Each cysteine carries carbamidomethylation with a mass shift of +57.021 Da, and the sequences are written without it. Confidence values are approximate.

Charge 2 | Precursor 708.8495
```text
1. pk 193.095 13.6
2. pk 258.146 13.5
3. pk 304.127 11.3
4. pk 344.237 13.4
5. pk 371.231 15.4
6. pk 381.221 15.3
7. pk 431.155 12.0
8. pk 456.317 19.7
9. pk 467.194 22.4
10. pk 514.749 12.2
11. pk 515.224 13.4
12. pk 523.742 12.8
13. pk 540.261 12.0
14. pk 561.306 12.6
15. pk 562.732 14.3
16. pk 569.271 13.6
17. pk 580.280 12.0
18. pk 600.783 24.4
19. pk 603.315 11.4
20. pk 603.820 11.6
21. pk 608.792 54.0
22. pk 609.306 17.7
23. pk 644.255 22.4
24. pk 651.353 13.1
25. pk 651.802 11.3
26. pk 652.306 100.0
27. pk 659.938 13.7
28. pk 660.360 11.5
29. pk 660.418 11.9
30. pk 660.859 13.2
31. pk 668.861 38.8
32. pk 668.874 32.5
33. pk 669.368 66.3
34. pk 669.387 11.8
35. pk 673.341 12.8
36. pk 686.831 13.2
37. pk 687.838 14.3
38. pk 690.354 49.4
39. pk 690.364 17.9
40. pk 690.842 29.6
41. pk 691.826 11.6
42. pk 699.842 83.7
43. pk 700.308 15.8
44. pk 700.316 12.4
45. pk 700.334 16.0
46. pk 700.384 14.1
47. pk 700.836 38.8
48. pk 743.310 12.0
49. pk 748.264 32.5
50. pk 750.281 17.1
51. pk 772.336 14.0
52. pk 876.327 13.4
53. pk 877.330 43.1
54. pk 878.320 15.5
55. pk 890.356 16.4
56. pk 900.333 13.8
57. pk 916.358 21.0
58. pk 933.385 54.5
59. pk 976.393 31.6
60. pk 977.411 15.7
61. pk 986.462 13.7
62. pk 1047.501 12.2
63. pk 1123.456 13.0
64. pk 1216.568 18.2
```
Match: ISGLIY(+79.97)EETRGV
Confidence in the match: 90%
PTMs: phosphorylation on Y6
Mass error: +10.4 ppm
Bond coverage: 7 of 11
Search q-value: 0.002
Neutral mass: 1415.684 Da
Fragment annotation: 652.306 is y11^2+, 699.842 is precursor-18^2+, 933.385 is y7, 608.792 is y10^2+, 690.354 is y6, 467.194 is y7^2+, 916.358 is y7-17, 1216.568 is y10, 700.334 is precursor-17^2+, 371.231 is b4, 258.146 is b3, 515.224 is y8-17^2+, 523.742 is y8^2+, 561.306 is y5, 580.280 is y9^2+

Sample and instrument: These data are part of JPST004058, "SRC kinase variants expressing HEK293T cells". Origin (species): Homo sapiens. Sample details: strain: HEK293T; material: cell lysate; extract: TiO2 phosphopeptide enrichment. Proteins were digested with trypsin.